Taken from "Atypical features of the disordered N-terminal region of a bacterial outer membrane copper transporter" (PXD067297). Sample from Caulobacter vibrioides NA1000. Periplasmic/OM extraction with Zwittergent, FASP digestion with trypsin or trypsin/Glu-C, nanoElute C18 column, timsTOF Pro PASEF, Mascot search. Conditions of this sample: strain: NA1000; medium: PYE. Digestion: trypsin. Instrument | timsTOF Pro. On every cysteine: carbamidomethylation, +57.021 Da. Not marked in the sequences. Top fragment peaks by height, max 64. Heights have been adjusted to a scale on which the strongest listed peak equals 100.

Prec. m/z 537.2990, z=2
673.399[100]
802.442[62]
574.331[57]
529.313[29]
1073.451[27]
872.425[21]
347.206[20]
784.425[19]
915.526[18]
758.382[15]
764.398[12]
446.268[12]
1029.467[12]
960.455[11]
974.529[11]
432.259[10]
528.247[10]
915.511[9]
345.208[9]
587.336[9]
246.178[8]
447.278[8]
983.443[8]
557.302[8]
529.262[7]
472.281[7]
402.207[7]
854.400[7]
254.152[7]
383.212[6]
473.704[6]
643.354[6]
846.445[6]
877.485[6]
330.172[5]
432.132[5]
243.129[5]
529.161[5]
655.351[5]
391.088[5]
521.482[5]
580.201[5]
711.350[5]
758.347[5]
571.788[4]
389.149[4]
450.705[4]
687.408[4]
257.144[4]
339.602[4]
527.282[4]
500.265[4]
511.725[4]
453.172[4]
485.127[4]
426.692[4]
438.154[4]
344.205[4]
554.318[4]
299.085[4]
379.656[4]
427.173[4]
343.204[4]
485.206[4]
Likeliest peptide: ASLEVQVATR
Confidence in the match: almost certain, 99%
Chemical formula: C45H80N14O16
Monoisotopic mass: 1072.5877 Da
Matched intensity: 43%
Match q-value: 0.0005
Protein's organism: Caulobacter vibrioides
Precursor neutral mass: 1072.583 Da
Residues the ladder does not order: A1-S2, A8-R10
Ion assignments:
b3-H2O: 254.152
y3: 347.206
y4: 446.268
y5-NH3: 557.302
y5: 574.331
y6: 673.399
y7-H2O: 784.425
y7: 802.442
y8: 915.526